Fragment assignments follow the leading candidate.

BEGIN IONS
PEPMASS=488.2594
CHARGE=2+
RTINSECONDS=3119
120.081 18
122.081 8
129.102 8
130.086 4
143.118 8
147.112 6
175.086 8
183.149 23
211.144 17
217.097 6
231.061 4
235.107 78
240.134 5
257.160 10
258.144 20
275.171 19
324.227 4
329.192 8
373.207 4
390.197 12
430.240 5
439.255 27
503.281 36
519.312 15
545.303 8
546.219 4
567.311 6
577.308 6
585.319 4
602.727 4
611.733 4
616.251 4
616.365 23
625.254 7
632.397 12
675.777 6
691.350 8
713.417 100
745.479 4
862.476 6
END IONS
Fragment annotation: immonium F 120.081; y1-H2O+ 129.102; y1-NH3+ 130.086; y1+ 147.112; internal-PI-CO 183.149; internal-PI 211.144; a2+ 235.107; y2-H2O+ 257.160; y2-NH3+ 258.144; y2+ 275.171; internal-PIL 324.227; y3+ 390.197; internal-PILD 439.255; y4+ 503.281; internal-PILDQ 567.311; y5+ 616.365; y6+ 713.417
Sequence: DFPILDQK
Certainty: secure
Modified residues: none
Theoretical neutral mass: 974.5073 Da
Share of listed intensity explained: 74%
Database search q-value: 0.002
From protein: Probable cysteine desulfurase (csd, P63518)
Residues: 14-21
Organism: Staphylococcus aureus
Precursor neutral mass: 974.504 Da

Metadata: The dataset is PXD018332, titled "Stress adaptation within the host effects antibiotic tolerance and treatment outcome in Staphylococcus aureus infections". The sample comes from Staphylococcus aureus. Recorded for this sample: extract: insoluble protein fraction, trypsin digest. The peptides result from digestion with trypsin. Measurements were performed with Q Exactive as the instrument.